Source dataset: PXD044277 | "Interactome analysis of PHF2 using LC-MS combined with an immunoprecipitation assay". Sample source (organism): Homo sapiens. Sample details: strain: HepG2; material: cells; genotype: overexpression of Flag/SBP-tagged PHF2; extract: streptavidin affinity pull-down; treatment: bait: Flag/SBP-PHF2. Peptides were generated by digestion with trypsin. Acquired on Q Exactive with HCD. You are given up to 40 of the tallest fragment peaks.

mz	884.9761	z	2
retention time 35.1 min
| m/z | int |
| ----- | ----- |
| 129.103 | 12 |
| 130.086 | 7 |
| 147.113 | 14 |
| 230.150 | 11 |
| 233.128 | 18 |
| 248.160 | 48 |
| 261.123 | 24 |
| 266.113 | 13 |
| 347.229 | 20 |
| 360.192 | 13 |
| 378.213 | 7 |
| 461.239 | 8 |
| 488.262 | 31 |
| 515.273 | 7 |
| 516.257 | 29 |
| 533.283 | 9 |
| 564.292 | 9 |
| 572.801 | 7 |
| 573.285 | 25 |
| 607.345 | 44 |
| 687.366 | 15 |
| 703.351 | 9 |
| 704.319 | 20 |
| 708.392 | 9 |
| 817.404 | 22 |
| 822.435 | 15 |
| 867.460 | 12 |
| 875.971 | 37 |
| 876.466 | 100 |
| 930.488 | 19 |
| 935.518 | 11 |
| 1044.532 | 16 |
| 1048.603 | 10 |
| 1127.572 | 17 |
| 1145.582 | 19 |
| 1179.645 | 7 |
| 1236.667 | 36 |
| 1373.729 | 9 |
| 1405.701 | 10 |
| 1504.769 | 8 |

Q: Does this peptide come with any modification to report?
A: Negative.

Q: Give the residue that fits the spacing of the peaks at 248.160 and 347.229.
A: The spacing comes out at 99.069. That corresponds to valine (V), residue mass 99.068.

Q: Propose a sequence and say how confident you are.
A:
  QGPLHGMLINTPYVTK (99%)

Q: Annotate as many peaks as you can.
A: y1-H2O at 129.10 | y1-NH3 at 130.09 | y1 at 147.11 | y2-H2O at 230.15 | int(PY-CO) at 233.13 | y2 at 248.16 | int(PY) at 261.12 | b3-NH3 at 266.11 | y3 at 347.23 | int(PYV) at 360.19 | b4-H2O at 378.21 | int(TPYV) at 461.24 | b5-H2O at 515.27 | b5-NH3 at 516.26 | b5 at 533.28 | b11-H2O++ at 572.80 | y5 at 607.35 | y12++ at 687.37 | b13-NH3++ at 703.35 | b7-NH3 at 704.32 | y6 at 708.39 | b8-NH3 at 817.40 | y7 at 822.44 | precursor-H2O++ at 875.97 | precursor-NH3++ at 876.47 | b9-NH3 at 930.49 | y8 at 935.52 | b10-NH3 at 1044.53 | y9 at 1048.60 | b11-NH3 at 1145.58 | y10 at 1179.65 | y11 at 1236.67 | y12 at 1373.73 | b13-NH3 at 1405.70 | b14-NH3 at 1504.77

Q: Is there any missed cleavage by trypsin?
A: No.

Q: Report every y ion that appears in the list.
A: y1, y2, y3, y5, y6, y7, y8, y9, y10, y11 and y12.

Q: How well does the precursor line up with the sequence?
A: The expected m/z is 884.9744, making the error +2.0 ppm.

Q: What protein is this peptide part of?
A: Acetyl-CoA carboxylase 1 (ACACA, Q13085), residues 1565 to 1580.